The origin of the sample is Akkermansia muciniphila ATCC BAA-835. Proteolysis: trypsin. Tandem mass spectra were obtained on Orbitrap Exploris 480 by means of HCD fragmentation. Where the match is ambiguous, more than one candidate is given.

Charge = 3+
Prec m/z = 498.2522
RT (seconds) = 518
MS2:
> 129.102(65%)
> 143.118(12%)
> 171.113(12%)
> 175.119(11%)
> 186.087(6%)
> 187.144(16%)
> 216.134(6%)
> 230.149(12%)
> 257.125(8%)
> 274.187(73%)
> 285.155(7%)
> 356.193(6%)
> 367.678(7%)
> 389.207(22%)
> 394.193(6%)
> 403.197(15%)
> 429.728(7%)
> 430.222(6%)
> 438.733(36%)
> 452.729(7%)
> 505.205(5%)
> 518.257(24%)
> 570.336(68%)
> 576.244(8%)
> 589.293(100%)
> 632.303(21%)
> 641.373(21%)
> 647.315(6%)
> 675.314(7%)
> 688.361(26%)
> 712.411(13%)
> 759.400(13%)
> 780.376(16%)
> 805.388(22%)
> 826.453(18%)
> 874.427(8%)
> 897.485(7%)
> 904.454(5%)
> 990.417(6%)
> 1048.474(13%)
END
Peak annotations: 175.119 = y1; 688.361 = y7; 759.400 = y8; 518.257 = b5
Best match: VVSMTDTAGNAAVTR (strong)
PTMs: none
Formula: C60H105N19O23S
Precursor error: -0.2 ppm
Intensity explained: 10%
Bond coverage: 4 of 14
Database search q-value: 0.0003
From protein: RHS repeat-associated core domain-containing protein (CXT95_10870, A0AAX0WJ71)
Residues: 22-36
Taxon: Akkermansia muciniphila
Precursor neutral mass: 1491.735 Da